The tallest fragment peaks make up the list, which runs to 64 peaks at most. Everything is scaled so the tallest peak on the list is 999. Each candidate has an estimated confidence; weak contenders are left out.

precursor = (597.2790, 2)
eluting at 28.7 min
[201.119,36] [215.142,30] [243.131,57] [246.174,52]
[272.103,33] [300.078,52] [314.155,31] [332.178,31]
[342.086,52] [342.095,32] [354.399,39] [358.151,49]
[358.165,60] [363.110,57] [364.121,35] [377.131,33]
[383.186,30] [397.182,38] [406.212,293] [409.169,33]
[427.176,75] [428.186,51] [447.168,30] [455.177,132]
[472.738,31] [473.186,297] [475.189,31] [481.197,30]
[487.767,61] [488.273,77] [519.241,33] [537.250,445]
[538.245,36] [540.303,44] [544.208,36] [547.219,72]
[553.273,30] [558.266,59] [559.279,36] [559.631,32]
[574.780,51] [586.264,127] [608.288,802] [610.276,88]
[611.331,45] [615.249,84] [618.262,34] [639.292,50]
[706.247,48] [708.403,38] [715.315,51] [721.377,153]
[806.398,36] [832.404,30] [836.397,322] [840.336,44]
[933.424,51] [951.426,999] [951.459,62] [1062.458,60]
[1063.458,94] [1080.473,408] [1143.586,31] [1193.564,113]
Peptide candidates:
1. LEDDIAMC(cam)VK - near certain, 99%
Elemental formula: C49H84N12O18S2; Calculated monoisotopic mass: 1192.5468 Da; Precursor mass error: -2.8 ppm; Cleavages seen: 7 of 9; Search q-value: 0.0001; Source protein: Nitropropane dioxygenase/trans-enoyl-CoA reductase family protein (CCNA_02457, A0A0H3CC55); Protein positions: 91-100; Neutral mass: 1192.543 Da
Assignments: 406.21 y3, 537.25 y4, 608.29 y5, 721.38 y6, 836.40 y7, 951.43 y8, 1080.47 y9, 243.13 b2, 358.17 b3, 473.19 b4, 586.26 b5, 519.24 y4-18, 933.42 y8-18, 1062.46 y9-18, 455.18 b4-18, 639.29 b6-18, 215.14 a2

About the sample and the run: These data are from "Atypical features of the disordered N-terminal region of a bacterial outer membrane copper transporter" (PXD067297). The sample was prepared from Caulobacter vibrioides NA1000. Sample conditions: strain: NA1000; medium: PYE. Digestion enzyme: trypsin. Data were collected on timsTOF Pro.